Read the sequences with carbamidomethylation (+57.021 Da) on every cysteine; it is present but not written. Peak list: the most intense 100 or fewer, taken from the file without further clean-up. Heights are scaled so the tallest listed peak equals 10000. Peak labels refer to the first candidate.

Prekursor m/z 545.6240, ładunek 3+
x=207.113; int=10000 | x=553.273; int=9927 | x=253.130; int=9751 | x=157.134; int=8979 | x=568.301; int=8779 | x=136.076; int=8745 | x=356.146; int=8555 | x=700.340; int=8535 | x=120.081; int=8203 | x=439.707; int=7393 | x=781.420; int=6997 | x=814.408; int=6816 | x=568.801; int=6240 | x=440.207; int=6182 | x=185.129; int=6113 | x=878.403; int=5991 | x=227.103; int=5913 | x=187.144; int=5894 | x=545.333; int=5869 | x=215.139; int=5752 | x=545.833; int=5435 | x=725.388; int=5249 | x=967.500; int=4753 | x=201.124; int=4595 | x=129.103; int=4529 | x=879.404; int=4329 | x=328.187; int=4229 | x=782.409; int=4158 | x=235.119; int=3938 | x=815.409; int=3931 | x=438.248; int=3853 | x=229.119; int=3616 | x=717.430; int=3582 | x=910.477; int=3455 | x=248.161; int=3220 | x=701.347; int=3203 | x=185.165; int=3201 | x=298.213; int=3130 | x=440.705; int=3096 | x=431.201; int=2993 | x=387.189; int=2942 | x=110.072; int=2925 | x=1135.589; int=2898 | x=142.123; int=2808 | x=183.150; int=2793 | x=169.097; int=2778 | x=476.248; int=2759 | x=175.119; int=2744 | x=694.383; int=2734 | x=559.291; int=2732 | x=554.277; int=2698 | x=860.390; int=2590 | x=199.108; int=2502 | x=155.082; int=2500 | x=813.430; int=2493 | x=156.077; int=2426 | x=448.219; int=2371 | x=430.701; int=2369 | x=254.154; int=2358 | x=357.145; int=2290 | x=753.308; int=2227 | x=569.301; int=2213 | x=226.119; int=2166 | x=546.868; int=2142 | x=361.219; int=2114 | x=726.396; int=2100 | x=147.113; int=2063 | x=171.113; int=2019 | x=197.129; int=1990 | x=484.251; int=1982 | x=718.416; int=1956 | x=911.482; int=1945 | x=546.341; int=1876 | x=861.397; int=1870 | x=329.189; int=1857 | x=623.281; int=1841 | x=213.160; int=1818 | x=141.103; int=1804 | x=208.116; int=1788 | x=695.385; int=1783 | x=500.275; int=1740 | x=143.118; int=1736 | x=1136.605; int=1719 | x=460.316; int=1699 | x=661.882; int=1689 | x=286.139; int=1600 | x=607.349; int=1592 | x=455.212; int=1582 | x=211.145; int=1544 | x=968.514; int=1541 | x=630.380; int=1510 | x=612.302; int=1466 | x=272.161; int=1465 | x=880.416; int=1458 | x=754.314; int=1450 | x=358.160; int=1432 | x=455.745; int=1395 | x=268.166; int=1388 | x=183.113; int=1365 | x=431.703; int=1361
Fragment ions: 156.08 is y1, 253.13 is y2, 438.25 is y4, 553.27 is y5, 700.34 is y6, 813.43 is y7, 910.48 is y8, 455.75 is y8++, 967.50 is y9, 484.25 is y9++, 1135.59 is y11, 568.30 is y11++, 215.14 is b2, 272.16 is b3, 500.28 is b5, 725.39 is b8, 235.12 is y2-H2O, 197.13 is b2-H2O, 254.15 is b3-H2O, 187.14 is a2, 226.12 is int PAG, 268.17 is int GPL, 286.14 is int GLD, 387.19 is int TGLD, 448.22 is int FN[+0.9840]GK, 110.07 is H immonium, 120.08 is F immonium, 554.28 is y5 M+1, 568.80 is y11++ M+1, 569.30 is y11++ M+2, 701.35 is y6 M+1, 726.40 is b8 M+1, 911.48 is y8 M+1
Proposed sequence: ITGLDPAGPLFN[+0.9840]GKPH
Probability correct: 99%
PTMs: deamidation on N12
Monoisotopic mass: 1633.8464 Da
Mass error: +2.3 ppm
Intensity explained: 37%
Bond coverage: 11 of 15
Protein: Lipase member H (LIPH, Q8WWY8)
Neutral mass: 1633.850 Da

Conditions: The sample is from Homo sapiens. The data were collected using HCD fragmentation.